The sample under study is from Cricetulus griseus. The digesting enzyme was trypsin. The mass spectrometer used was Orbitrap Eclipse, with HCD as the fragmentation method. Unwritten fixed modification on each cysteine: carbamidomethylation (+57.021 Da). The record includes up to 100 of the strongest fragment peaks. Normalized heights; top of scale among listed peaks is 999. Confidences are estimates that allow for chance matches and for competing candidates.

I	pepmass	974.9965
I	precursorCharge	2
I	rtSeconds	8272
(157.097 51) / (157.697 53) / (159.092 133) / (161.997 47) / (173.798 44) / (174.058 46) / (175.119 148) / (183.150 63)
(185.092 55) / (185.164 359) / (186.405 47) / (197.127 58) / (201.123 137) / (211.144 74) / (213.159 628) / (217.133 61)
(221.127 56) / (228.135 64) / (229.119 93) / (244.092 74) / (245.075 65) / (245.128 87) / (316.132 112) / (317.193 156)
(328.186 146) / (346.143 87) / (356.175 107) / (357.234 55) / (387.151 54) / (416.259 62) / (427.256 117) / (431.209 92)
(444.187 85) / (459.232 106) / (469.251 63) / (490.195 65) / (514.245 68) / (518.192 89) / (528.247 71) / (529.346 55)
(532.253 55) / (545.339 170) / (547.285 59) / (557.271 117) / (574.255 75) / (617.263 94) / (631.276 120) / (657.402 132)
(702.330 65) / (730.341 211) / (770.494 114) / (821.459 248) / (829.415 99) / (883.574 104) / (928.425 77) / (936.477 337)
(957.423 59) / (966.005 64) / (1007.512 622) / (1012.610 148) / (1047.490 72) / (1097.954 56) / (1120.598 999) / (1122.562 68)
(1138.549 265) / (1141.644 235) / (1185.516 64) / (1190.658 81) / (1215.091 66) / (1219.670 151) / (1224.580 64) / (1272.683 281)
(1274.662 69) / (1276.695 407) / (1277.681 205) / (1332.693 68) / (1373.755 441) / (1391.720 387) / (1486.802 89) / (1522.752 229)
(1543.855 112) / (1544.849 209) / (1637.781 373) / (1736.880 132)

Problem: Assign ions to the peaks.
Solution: y1 +R at 175.119, y5 at 545.339, y7 +FE at 821.459, y8 +D at 936.477, y9 +A at 1007.512, y10 +L at 1120.598, y11 +V at 1219.670, y12 +G at 1276.695, y13 +D at 1391.720, y14 +M at 1522.752, y15 +D at 1637.781, y16 +V at 1736.880, b2 +VL at 213.159, b4 +VD at 427.256, b7 +MDG at 730.341, b8 +V at 829.415, a2 at 185.164, prec-H2O++ at 966.005, internal GV at 157.097, internal LVD at 328.186, internal VDM at 346.143

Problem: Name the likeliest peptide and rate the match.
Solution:
1. VLVDMDGVLADFESGLLR, highly likely, 90%